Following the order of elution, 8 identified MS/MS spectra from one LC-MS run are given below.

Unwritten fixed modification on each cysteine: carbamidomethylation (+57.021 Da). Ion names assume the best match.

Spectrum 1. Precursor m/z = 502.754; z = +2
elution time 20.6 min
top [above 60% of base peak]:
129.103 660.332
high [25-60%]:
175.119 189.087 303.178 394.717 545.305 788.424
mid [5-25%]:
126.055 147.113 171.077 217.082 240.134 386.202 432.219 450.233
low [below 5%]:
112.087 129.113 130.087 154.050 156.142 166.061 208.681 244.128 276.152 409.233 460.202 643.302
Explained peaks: [(112.087, "R-NH3 immonium"), (129.113, "R immonium"), (175.119, "y1"), (189.087, "a2"), (217.082, "b2"), (244.128, "internal-KD"), (303.178, "y2"), (386.202, "y6-NH3++"), (394.717, "y6++"), (432.219, "y3"), (450.233, "y7-H2O++"), (460.202, "b4"), (545.305, "y4"), (643.302, "y5-NH3"), (660.332, "y5"), (788.424, "y6")]
Proposed peptide: SEKDLEQR (confidence 0.99)
Cleavages seen: 6 of 7

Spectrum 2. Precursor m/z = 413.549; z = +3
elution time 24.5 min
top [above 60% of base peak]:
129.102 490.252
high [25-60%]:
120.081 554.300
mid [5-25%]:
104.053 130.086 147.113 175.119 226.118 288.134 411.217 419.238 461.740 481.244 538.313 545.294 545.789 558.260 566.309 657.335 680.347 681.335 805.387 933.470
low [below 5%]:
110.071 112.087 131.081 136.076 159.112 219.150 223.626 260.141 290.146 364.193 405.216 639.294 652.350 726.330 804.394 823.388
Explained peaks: [(104.053, "M immonium"), (112.087, "R-NH3 immonium"), (120.081, "F immonium"), (175.119, "y1"), (223.626, "y3++"), (260.141, "b2"), (290.146, "y2"), (405.216, "internal-GTFV"), (411.217, "y6++"), (461.740, "y7++"), (481.244, "y8-H2O++"), (490.252, "y8++"), (545.294, "y9-H2O++"), (545.789, "y9-NH3++"), (554.300, "y9++"), (558.260, "y4-NH3"), (657.335, "y5-NH3"), (804.394, "y6-NH3")]
Proposed peptide: MKGTFVERDR (confidence 0.99)
Cleavages seen: 7 of 9

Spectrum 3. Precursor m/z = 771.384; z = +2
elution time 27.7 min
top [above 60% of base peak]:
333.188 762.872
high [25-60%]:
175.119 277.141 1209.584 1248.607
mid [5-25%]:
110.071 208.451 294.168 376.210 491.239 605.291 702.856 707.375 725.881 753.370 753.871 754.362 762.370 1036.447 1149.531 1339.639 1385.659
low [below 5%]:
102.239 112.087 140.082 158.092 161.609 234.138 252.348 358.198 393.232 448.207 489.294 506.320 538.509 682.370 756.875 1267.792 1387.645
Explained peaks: [(110.071, "H immonium"), (112.087, "R-NH3 immonium"), (158.092, "y1-NH3"), (175.119, "y1"), (277.141, "b2-NH3"), (294.168, "b2"), (333.188, "y3"), (376.210, "b3-NH3"), (393.232, "b3"), (489.294, "b4-NH3"), (491.239, "b9++"), (506.320, "b4"), (605.291, "b11++"), (702.856, "y13++"), (762.370, "prec-H2O++"), (762.872, "prec-NH3++"), (1036.447, "y10"), (1149.531, "y11"), (1209.584, "b11"), (1248.607, "y12")]
Proposed peptide: HRVIGSGCNLDSAR (confidence 0.99)
Cleavages seen: 7 of 13

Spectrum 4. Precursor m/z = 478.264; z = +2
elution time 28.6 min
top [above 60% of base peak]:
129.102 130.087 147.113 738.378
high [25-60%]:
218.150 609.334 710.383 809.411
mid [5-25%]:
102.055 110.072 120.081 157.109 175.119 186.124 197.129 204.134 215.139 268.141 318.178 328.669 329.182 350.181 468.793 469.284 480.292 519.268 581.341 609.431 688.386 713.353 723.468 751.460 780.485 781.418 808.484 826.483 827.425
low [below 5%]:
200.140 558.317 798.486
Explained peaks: [(102.055, "E immonium"), (129.102, "y1-H2O"), (130.087, "y1-NH3"), (147.113, "y1"), (200.140, "y2-H2O"), (218.150, "y2"), (268.141, "b2"), (329.182, "y3-H2O"), (350.181, "b3-NH3"), (480.292, "b4"), (581.341, "a5"), (609.334, "b5"), (688.386, "y6"), (710.383, "a6"), (738.378, "b6"), (781.418, "a7"), (809.411, "b7"), (826.483, "y7-H2O")]
Proposed peptide: (pyro)-QRVIEEAK (confidence 0.99)
Cleavages seen: 5 of 7

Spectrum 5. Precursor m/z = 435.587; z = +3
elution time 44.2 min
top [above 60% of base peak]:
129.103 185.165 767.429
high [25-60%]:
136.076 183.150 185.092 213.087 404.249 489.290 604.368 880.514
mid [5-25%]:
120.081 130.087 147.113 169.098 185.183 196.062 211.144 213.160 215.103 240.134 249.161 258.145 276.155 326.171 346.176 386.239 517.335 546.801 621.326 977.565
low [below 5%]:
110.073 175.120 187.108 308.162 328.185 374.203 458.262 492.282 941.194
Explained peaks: [(129.103, "y1-H2O"), (130.087, "y1-NH3"), (136.076, "Y immonium"), (147.113, "y1"), (183.150, "internal-PL-CO"), (185.092, "internal-DP-CO"), (185.165, "a2"), (187.108, "internal-VD-CO"), (211.144, "internal-PL"), (213.087, "internal-DP"), (213.160, "b2"), (215.103, "internal-VD"), (258.145, "y2-H2O"), (276.155, "y2"), (326.171, "internal-DPL"), (328.185, "b3"), (386.239, "y3-H2O"), (404.249, "y3"), (458.262, "internal-SIKE"), (489.290, "y8++"), (492.282, "internal-YSIK"), (517.335, "y4"), (546.801, "y9++"), (604.368, "y5"), (767.429, "y6"), (880.514, "y7"), (977.565, "y8")]
Proposed peptide: LVDPLYSIKEK (confidence 0.99)
Cleavages seen: 9 of 10

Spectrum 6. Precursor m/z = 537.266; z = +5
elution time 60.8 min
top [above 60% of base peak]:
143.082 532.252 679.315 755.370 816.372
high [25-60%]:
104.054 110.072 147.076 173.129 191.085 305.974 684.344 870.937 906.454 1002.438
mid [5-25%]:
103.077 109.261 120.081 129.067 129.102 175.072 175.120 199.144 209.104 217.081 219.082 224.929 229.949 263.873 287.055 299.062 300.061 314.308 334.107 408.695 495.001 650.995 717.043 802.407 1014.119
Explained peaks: [(104.054, "M immonium"), (110.072, "H immonium"), (120.081, "F immonium"), (147.076, "internal-SS-CO"), (173.129, "a2"), (175.072, "internal-SS"), (175.120, "y1"), (209.104, "internal-HA"), (334.107, "internal-SMD"), (408.695, "y7++"), (532.252, "y5"), (679.315, "y6"), (717.043, "y18+++"), (755.370, "y19+++"), (802.407, "y13++"), (816.372, "y7"), (870.937, "y14++"), (906.454, "y15++"), (1002.438, "y8")]
Proposed peptide: LSSMDVTHAHLVNKFWHFGGNER (confidence 0.90)
Cleavages seen: 10 of 22

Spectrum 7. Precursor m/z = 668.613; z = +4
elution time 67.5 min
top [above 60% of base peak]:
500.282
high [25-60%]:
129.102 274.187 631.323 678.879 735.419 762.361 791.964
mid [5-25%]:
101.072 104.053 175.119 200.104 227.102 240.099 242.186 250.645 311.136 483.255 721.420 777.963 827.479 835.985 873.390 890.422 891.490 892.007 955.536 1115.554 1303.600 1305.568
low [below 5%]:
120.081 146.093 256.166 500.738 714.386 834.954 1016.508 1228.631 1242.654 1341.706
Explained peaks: [(101.072, "Q immonium"), (104.053, "M immonium"), (175.119, "y1"), (200.104, "internal-AQ"), (227.102, "internal-PE"), (242.186, "b2"), (250.645, "y4++"), (274.187, "y2"), (483.255, "y4-NH3"), (500.282, "y4"), (500.738, "y8-H2O++"), (631.323, "y5"), (678.879, "b12++"), (735.419, "b13++"), (762.361, "y6"), (791.964, "b14++"), (827.479, "b15++"), (873.390, "y7-NH3"), (890.422, "y7"), (955.536, "b17++")]
Proposed peptide: IKVSNTLESRLDLIAQQMMPEVR (confidence 0.99)
Cleavages seen: 11 of 22

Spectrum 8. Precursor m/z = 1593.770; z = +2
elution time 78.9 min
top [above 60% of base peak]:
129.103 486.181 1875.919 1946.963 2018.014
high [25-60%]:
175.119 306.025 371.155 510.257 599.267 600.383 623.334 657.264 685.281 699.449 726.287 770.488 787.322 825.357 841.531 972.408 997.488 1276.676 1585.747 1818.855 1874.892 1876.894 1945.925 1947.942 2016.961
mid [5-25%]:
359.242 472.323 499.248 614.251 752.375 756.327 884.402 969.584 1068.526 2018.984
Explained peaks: [(175.119, "y1"), (359.242, "y3"), (371.155, "internal-PSGE"), (472.323, "y4"), (486.181, "internal-PSGED"), (600.383, "y5"), (699.449, "y6"), (770.488, "y7"), (787.322, "b7"), (841.531, "y8"), (969.584, "y9"), (1276.676, "y11"), (1874.892, "y16"), (1945.925, "y17"), (2016.961, "y18")]
Proposed peptide: (ac)-MKPSGEDQAALAAGPWEECFQAAVQLALR (confidence 0.90)
Cleavages seen: 13 of 28

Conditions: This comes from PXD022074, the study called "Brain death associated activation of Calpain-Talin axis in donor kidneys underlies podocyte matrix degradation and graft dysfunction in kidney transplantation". In terms of species, the sample is from Homo sapiens. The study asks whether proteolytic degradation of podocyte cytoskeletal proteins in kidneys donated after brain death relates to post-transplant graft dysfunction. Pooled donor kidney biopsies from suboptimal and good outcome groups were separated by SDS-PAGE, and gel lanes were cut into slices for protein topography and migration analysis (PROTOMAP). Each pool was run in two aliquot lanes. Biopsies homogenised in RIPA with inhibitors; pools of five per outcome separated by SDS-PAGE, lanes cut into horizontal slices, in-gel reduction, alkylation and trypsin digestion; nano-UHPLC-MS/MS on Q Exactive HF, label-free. The sample: run type: fraction series; material: kidney cortex biopsy, pooled; fraction: gel slice 17. Proteins were proteolysed with trypsin. The data come from Q Exactive HF.